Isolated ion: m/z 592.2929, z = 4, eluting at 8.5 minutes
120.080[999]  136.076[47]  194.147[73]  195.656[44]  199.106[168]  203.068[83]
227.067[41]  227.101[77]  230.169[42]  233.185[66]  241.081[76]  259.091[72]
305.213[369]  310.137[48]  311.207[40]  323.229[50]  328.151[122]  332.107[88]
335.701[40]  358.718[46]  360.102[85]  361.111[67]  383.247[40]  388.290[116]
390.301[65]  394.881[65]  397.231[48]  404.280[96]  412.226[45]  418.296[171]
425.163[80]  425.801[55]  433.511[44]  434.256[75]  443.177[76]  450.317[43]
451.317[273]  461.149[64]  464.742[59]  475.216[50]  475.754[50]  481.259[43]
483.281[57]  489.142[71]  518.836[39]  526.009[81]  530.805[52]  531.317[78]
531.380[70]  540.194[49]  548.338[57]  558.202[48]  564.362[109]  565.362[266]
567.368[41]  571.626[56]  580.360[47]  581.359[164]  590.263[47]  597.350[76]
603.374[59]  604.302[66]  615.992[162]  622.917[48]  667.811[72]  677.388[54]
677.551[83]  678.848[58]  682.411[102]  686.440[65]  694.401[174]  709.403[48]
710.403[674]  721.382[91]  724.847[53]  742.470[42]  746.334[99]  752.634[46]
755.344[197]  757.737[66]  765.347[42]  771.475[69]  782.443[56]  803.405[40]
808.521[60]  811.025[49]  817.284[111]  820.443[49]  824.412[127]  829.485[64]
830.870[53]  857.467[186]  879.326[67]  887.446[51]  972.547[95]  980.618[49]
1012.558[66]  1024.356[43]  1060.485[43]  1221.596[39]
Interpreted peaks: 120.08 (imm(F)) | 710.40 (b3) | 305.21 (intact tag) | 451.32 (y1) | 565.36 (y2) | 755.34 (y10²⁺) | 857.47 (b4) | 694.40 (y3) | 418.30 (b1) | 581.36 (b2) | 328.15 (internal PET) | 682.41 (a3) | 746.33 (y10-H2O²⁺) | 332.11 (internal TDD) | 360.10 (internal DDE) | 443.18 (internal PETD) | 489.14 (internal DDEE) | 390.30 (a1) | 461.15 (internal ETDD) | 548.34 (y2-NH3) | 475.22 (internal FPET) | 310.14 (internal PET-H2O) | 558.20 (internal PETDD) | 136.08 (imm(Y)) | 412.23 (y4²⁺)
Putative peptide: [TMTpro]-IYEFPETDDEEENK[TMTpro], 99%
Formula: C92[13C]14H158N18[15N]4O38; Precursor error: -1.4 ppm; Matched intensity: 49%; Bonds covered: 8 of 13; Protein: Septin-7 (SEPTIN7, Q16181); Species: Homo sapiens; Stretches of unproven order: P5-E10

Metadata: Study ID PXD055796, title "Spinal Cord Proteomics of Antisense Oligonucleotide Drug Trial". The material is from Homo sapiens. The digestion used trypsin. MS instrument: Orbitrap Astral | fragmentation: HCD.